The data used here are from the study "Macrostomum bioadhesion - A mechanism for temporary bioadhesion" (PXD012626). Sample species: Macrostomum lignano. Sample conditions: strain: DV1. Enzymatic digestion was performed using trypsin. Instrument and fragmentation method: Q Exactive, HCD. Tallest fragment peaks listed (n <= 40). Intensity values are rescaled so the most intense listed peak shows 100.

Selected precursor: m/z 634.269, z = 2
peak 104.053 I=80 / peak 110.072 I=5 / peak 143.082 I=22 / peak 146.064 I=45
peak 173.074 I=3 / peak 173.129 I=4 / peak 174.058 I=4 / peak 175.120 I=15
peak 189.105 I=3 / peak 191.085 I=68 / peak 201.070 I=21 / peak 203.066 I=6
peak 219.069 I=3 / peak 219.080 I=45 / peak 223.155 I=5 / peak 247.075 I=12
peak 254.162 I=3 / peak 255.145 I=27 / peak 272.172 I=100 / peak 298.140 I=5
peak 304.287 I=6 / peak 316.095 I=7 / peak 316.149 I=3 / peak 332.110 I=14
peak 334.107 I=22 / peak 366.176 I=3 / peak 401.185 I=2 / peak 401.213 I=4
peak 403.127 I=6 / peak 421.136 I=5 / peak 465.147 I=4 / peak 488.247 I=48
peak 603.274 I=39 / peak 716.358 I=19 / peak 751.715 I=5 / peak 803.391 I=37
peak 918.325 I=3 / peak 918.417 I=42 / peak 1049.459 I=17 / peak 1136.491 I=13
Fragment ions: 104.053 -> M immonium; 175.120 -> y1; 191.085 -> a2; 201.070 -> b2-H2O; 203.066 -> internal DS; 219.080 -> b2; 247.075 -> internal MD; 254.162 -> y2-H2O; 255.145 -> y2-NH3; 272.172 -> y2; 298.140 -> internal DSI-H2O; 316.095 -> internal SMD-H2O; 316.149 -> internal DSI; 332.110 -> b3-H2O; 334.107 -> internal SMD; 401.213 -> y3; 421.136 -> internal SMDS; 465.147 -> b4; 488.247 -> y4; 603.274 -> y5; 716.358 -> y6; 803.391 -> y7; 918.417 -> y8; 1049.459 -> y9; 1136.491 -> y10
Peptide call: MSMDSIDSEPR
Estimated probability: 99%
Mods: none; Formula: C49H82N14O21S2; Calculated monoisotopic mass: 1266.5220 Da; Explained intensity: 85%; Backbone bonds with an ion: 10 of 10; Precursor neutral mass: 1266.523 Da; Order not fixed by the main ion series: none